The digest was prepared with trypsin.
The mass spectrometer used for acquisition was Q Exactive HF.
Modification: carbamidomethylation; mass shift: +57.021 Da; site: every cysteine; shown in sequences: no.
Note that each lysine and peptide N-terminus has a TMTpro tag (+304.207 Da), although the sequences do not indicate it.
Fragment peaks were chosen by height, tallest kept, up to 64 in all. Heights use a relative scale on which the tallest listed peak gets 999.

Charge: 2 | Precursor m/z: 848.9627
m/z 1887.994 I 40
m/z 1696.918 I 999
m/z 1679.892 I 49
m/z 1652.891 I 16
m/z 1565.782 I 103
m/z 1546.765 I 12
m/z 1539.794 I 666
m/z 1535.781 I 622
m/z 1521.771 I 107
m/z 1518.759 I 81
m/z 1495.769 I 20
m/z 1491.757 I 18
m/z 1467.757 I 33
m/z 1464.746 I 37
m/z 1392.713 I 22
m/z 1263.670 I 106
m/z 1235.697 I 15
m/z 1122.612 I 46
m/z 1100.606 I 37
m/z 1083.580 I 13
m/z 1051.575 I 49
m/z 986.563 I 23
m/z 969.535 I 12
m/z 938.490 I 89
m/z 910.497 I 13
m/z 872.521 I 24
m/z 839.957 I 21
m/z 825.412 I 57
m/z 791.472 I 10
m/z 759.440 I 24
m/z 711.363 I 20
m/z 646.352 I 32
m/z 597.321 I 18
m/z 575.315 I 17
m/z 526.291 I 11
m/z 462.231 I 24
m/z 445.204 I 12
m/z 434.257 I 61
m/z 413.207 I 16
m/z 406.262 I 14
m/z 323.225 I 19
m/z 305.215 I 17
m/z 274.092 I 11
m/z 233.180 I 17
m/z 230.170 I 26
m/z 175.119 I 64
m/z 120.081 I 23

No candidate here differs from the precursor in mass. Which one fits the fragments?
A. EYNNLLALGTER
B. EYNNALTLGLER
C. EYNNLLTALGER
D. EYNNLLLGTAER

A

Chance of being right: 0.99
What each peak is: 175.119 = y1; 462.231 = y4; 575.315 = y5; 646.352 = y6; 759.440 = y7; 872.521 = y8; 986.563 = y9; 1100.606 = y10; 1263.670 = y11; 434.257 = b1; 597.321 = b2; 711.363 = b3; 825.412 = b4; 938.490 = b5; 1051.575 = b6; 1122.612 = b7; 1235.697 = b8; 445.204 = y4-NH3; 969.535 = y9-NH3; 1083.580 = y10-NH3; 406.262 = a1; 910.497 = a5; 839.957 = precursor-H2O^2; 1696.918 = precursor; 305.215 = whole tag